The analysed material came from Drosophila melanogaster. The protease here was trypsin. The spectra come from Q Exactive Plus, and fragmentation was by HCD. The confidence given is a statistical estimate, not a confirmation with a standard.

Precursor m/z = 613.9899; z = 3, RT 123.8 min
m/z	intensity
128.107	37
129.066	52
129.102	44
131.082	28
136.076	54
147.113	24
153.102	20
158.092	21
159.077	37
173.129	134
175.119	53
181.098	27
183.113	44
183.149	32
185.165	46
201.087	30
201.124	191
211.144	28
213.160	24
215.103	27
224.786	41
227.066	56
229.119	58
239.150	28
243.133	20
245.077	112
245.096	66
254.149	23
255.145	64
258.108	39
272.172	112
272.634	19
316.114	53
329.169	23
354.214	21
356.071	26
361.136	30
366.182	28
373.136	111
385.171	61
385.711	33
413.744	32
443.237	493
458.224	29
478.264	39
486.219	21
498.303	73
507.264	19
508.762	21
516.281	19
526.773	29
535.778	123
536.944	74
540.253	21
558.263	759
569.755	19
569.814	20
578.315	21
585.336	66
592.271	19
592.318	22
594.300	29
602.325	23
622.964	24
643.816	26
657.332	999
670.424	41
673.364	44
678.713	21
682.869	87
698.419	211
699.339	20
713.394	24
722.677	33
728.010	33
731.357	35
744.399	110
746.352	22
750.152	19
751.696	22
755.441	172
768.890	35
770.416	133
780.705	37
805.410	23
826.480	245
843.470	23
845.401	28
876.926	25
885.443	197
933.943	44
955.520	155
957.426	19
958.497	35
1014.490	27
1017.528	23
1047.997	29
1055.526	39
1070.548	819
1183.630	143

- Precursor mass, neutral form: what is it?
  1838.948 Da, obtained as 3 × (m/z − 1.00728).

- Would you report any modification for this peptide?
  None.

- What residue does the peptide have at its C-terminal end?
  It is arginine (R).

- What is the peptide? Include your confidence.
  VRLESIGAEDIVDGNPR
Match probability: 99%

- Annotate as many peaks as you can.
  657.332 = y6, 1070.548 = b10, 558.263 = y5, 443.237 = y4, 826.480 = b8, 698.419 = b6, 885.443 = y8, 755.441 = b7, 955.520 = b9, 1183.630 = b11, 770.416 = y7, 535.778 = b10++, 272.172 = y2, 245.077 = internal-ED, 373.136 = internal-GAED, 498.303 = b4, 585.336 = b5, 255.145 = y2-NH3, 229.119 = internal-DI, 227.066 = internal-ED-H2O, 316.114 = internal-AED, 175.119 = y1, 129.066 = internal-GA, 185.165 = internal-IV-CO, 670.424 = a6, 478.264 = b9++, 258.108 = internal-GAE, 385.711 = y7++, 413.744 = b8++, 201.087 = internal-AE, 526.773 = b10-H2O++, 239.150 = b2-NH3, 1014.490 = y9, 215.103 = internal-VD, 213.160 = internal-IV, 329.169 = y6++, 592.318 = b11++, 158.092 = y1-NH3, 540.253 = y5-H2O, 243.133 = internal-LE
Likely co-fragmented peptide: ISASDLNSEHIIQAENHSFANR (4+, m/z 614.05): 201.124 = b2, 507.264 = y4, 594.300 = y5, 731.357 = y6, 845.401 = y7